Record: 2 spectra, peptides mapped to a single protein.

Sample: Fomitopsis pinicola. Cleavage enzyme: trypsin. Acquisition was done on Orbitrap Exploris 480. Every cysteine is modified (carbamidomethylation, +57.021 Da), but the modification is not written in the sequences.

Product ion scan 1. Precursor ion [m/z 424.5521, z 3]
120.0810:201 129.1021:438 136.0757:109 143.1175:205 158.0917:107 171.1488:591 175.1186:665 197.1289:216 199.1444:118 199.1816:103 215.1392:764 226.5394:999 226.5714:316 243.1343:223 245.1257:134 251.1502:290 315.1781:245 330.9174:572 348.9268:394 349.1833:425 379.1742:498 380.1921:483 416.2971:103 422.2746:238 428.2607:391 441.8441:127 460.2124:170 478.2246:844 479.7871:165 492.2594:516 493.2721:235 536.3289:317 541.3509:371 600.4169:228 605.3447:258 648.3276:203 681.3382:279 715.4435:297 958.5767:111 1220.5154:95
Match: LHEIMGIESSR [confident]
Assigned peaks:
120.0810 201 unknown
129.1021 438 unknown
136.0757 109 unknown
143.1175 205 unknown
158.0917 107 y1-NH3
171.1488 591 unknown
175.1186 665 y1
197.1289 216 unknown
199.1444 118 unknown
199.1816 103 unknown
215.1392 764 unknown
226.5394 999 unknown
226.5714 316 unknown
243.1343 223 unknown
245.1257 134 y2-NH3
251.1502 290 b2
315.1781 245 unknown
330.9174 572 unknown
348.9268 394 unknown
349.1833 425 y3
379.1742 498 unknown
380.1921 483 b3
416.2971 103 unknown
422.2746 238 unknown
428.2607 391 unknown
441.8441 127 unknown
460.2124 170 y4-H2O
478.2246 844 y4
479.7871 165 unknown
492.2594 516 unknown
493.2721 235 b4
536.3289 317 unknown
541.3509 371 unknown
600.4169 228 unknown
605.3447 258 unknown
648.3276 203 y6
681.3382 279 b6
715.4435 297 unknown
958.5767 111 unknown
1220.5154 95 unknown

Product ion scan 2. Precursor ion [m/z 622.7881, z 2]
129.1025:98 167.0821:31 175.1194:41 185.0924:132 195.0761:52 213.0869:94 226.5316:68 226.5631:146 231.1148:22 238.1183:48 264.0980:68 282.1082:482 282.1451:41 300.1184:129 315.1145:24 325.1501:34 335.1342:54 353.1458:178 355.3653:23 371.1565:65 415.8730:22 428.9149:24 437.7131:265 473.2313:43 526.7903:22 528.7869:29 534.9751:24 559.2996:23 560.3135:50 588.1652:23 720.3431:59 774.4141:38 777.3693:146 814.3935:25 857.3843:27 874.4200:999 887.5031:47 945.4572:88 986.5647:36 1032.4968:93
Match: DPSAPGCGSALGR [confident]
Assigned peaks:
129.1025 98 unknown
167.0821 31 unknown
175.1194 41 y1
185.0924 132 a2
195.0761 52 b2-H2O
213.0869 94 b2
226.5316 68 unknown
226.5631 146 unknown
231.1148 22 unknown
238.1183 48 unknown
264.0980 68 unknown
282.1082 482 b3-H2O
282.1451 41 unknown
300.1184 129 b3
315.1145 24 int. PGC
325.1501 34 unknown
335.1342 54 unknown
353.1458 178 b4-H2O
355.3653 23 unknown
371.1565 65 b4
415.8730 22 unknown
428.9149 24 unknown
437.7131 265 y9++
473.2313 43 y10++
526.7903 22 unknown
528.7869 29 unknown
534.9751 24 unknown
559.2996 23 unknown
560.3135 50 y6
588.1652 23 unknown
720.3431 59 y7
774.4141 38 unknown
777.3693 146 y8
814.3935 25 unknown
857.3843 27 y9-NH3
874.4200 999 y9
887.5031 47 unknown
945.4572 88 y10
986.5647 36 unknown
1032.4968 93 y11

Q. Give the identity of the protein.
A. Linoleate diol synthase (FOMPIDRAFT_99109, S8FQU7, Fomitopsis schrenkii).

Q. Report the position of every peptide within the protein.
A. LHEIMGIESSR (463-473), DPSAPGCGSALGR (582-594).

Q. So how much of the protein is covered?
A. Coverage = 24/1055 residues = 2%.